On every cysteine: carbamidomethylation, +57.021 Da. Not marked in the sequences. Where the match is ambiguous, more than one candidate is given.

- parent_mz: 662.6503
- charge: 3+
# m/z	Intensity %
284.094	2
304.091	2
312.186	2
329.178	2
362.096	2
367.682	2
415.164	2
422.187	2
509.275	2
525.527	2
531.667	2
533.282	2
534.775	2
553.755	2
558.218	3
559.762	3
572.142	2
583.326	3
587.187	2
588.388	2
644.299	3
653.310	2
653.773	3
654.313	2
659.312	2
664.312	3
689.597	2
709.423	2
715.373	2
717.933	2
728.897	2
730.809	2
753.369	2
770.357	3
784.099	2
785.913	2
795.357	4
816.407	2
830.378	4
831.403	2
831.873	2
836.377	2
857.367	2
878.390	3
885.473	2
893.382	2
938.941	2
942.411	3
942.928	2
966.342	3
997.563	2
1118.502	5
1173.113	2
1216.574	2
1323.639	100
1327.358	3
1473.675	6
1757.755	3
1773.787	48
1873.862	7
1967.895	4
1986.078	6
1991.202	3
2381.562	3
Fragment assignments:
- 1216.574: y8
- 644.299: y9 2+
- 1473.675: y11
- 830.378: y13 2+
- 1773.787: y14
- 770.357: b8
- 878.390: y14-H2O 2+
Possible peptides:
1. LVNADGEAVYCKFHYK[Lactyl], probability 0.15
2. LVNADGEAVYCK[Lactyl]FHYK, probability 0.10
3. none of these, probability 0.75
Observed mass: 1984.929 Da

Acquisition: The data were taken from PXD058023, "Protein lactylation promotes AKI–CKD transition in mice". organism=Mus musculus. Experimental condition: material: kidney. The enzyme used for digestion was trypsin. Mass spectrometer: timsTOF Pro. Fragment peaks have been charge-reduced to 1+ wherever their charge could be determined.